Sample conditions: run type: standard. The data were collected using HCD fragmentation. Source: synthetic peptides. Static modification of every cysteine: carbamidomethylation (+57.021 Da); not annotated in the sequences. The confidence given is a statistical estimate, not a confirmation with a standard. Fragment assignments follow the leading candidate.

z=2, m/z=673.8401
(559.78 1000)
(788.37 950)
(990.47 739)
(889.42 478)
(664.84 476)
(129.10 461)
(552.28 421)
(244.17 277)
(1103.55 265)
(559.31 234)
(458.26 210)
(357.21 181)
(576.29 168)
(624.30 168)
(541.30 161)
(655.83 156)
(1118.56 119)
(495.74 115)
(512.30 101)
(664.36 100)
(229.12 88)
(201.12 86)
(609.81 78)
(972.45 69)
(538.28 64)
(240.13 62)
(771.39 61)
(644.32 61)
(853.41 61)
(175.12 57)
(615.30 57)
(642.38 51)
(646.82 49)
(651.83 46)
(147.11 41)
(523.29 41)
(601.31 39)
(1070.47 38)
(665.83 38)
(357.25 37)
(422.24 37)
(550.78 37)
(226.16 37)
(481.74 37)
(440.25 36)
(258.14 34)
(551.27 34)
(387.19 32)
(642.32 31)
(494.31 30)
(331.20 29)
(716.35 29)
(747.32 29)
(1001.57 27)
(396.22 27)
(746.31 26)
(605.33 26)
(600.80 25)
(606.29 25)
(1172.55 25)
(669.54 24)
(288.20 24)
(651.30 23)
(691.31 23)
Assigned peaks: y1 +R = 175.12, y2 +L = 288.20, y4 +CQ = 576.29, y5 +D = 691.31, y6 +P = 788.37, y7 +T = 889.42, y8 +T = 990.47, y8 2+ = 495.74, y9 +K = 1118.56, y9 2+ = 559.78, y10 2+ +E = 624.30, b2 +VE = 229.12, b3 +K = 357.21, b4 +T = 458.26, b5 +T = 559.31, b7 +PD = 771.39, b10 +CQL = 1172.55, y8-H2O = 972.45, y9-H2O 2+ = 550.78, y9-NH3 2+ = 551.27, y10-H2O 2+ = 615.30, b4-H2O = 440.25, b5-H2O = 541.30, a2 = 201.12, internal EK-H2O = 240.13, internal EK = 258.14, internal KTT = 331.20
Match: VEKTTPDCQLR
Confidence: 0.99
PTMs: only the fixed ones
Molecular formula: C55H95N17O20S
Monoisotopic mass: 1345.6660 Da
Mass error: -0.3 ppm
Bond coverage: 9 of 10
Order taken from the database: C8-Q9